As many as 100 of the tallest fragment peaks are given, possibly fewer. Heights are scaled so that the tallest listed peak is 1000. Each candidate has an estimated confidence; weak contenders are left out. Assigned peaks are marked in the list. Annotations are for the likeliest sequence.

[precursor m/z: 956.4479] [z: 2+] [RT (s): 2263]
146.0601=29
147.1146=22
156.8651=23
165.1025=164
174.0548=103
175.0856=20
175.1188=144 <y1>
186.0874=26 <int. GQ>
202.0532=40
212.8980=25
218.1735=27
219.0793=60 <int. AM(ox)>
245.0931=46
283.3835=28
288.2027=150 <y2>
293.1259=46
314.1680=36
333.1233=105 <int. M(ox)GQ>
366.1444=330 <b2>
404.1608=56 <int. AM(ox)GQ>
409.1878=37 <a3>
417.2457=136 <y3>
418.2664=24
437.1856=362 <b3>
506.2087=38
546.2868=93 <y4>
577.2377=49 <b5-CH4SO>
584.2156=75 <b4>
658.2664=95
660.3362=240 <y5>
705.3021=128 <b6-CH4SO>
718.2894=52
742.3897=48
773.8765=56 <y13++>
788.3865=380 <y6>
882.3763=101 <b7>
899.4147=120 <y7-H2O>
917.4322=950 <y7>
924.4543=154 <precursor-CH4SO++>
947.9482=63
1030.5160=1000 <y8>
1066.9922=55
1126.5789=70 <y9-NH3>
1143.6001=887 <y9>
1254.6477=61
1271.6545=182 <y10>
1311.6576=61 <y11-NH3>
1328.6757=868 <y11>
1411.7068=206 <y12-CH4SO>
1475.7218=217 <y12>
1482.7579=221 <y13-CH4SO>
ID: FW(diox)AM(ox)GQLLEQNEELR (fairly confident)
Formula: C83H126N22O28S; Calculated mass: 1910.8833 Da; Error: -1.1 ppm; Share of listed intensity explained: 88%; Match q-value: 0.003; Measured neutral mass: 1910.881 Da

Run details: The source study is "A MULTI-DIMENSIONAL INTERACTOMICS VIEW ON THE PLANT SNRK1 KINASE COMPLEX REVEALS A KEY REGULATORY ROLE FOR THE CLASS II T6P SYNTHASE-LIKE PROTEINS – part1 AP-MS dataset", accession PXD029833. Sample organism: Arabidopsis thaliana. Proteins were cut into peptides with trypsin.